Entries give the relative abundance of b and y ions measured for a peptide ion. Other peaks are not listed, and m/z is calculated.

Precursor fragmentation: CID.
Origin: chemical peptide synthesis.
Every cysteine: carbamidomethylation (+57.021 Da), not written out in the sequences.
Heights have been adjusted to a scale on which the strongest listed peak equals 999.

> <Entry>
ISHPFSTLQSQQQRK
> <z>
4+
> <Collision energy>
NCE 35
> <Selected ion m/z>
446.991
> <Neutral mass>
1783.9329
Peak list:
144.429 : 1 y3^3
147.113 : 67 y1
152.111 : 5 y2^2
169.595 : 12 b3^2
187.115 : 23 y4^3
201.123 : 86 b2
216.140 : 16 y3^2
218.121 : 14 b4^2
280.169 : 9 y4^2
291.655 : 21 b5^2
303.214 : 28 y2
335.171 : 38 b6^2
338.182 : 81 b3
339.193 : 49 y8^3
344.198 : 37 y5^2
372.876 : 63 y9^3
387.714 : 64 y6^2
401.886 : 54 y10^3
431.272 : 144 y3
442.237 : 20 b8^2
450.909 : 4 y11^3
483.260 : 504 y12^3
506.267 : 46 b9^2
508.286 : 128 y8^2
528.946 : 106 y13^3
546.950 : 73 b14^3
557.957 : 999 y14^3
558.810 : 253 y9^2
559.331 : 114 y4
582.303 : 51 b5
602.326 : 156 y10^2
669.336 : 27 b6
675.860 : 28 y11^2
677.841 : 12 b12^2
687.390 : 15 y5
724.386 : 338 y12^2
770.383 : 44 b7
774.422 : 8 y6
883.467 : 8 b8
1098.558 : 2 b10
$$$$

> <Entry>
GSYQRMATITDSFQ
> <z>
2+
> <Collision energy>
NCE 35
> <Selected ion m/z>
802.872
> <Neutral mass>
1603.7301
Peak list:
294.145 : 55 y2
308.124 : 1 b3
381.177 : 36 y3
397.684 : 2 b7^2
436.183 : 5 b4
448.208 : 1 b8^2
496.204 : 68 y4
504.750 : 5 b9^2
555.274 : 10 b10^2
585.285 : 4 y10^2
592.284 : 40 b5
597.251 : 539 y5
612.788 : 16 b11^2
649.314 : 13 y11^2
656.304 : 44 b12^2
710.336 : 119 y6
723.324 : 61 b6
729.838 : 137 b13^2
730.846 : 59 y12^2
774.362 : 9 y13^2
794.361 : 197 b7
811.383 : 37 y7
882.420 : 46 y8
895.409 : 165 b8
1008.493 : 999 b9
1013.461 : 28 y9
1109.541 : 193 b10
1169.562 : 15 y10
1224.568 : 104 b11
1297.620 : 4 y11
1311.600 : 83 b12
1458.668 : 127 b13
1460.684 : 10 y12
$$$$

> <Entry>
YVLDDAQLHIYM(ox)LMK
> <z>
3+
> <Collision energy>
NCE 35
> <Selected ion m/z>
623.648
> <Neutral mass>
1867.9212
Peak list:
196.122 : 1 y3^2
263.139 : 86 b2
278.153 : 1 y2
351.172 : 1 y5^2
376.223 : 11 b3
391.237 : 1 y3
407.714 : 2 y6^2
476.243 : 8 y7^2
491.250 : 9 b4
528.261 : 7 b9^2
538.273 : 3 y4
584.803 : 10 b10^2
596.815 : 192 y9^2
606.277 : 35 b5
632.333 : 12 y10^2
666.335 : 1 b11^2
677.314 : 3 b6
689.846 : 44 y11^2
747.360 : 64 y12^2
796.395 : 1 b13^2
803.902 : 999 y13^2
805.373 : 181 b7
814.420 : 9 y6
853.436 : 29 y14^2
861.915 : 3 b14^2
918.457 : 2 b8
951.479 : 2 y7
1055.516 : 1 b9
1064.563 : 1 y8
$$$$